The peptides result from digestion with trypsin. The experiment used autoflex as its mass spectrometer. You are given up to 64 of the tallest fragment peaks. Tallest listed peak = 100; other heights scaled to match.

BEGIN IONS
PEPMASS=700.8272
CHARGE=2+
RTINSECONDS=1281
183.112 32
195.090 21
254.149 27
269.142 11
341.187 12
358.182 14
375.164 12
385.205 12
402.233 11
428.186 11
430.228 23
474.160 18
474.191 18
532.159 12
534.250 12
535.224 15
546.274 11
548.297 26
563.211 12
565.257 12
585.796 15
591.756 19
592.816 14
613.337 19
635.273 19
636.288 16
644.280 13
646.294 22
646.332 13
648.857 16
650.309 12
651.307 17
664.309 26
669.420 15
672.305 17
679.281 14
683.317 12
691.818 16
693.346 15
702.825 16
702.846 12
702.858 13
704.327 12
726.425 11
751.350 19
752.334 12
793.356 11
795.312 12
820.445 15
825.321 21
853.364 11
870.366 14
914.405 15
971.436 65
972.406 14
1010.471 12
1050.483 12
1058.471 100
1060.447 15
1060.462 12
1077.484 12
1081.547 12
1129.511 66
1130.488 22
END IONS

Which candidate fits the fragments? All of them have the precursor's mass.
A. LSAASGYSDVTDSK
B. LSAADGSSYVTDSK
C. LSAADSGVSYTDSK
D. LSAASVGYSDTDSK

Answer: A (LSAASGYSDVTDSK). The b and y ion matches total 10 for A, 4 for B, 4 for C and 6 for D.

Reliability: secure, 99%
Explained peaks: b2-H2O (183.112), b3-H2O (254.149), a5 (402.233), b5 (430.228), y11++ (565.257), y12-H2O++ (591.756), y13-H2O++ (635.273), y13++ (644.280), y6-H2O (646.294), b7 (650.309), y6 (664.309), p-H2O++ (691.818), y7 (751.350), y8 (914.405), y9 (971.436), y10 (1058.471), y11 (1129.511)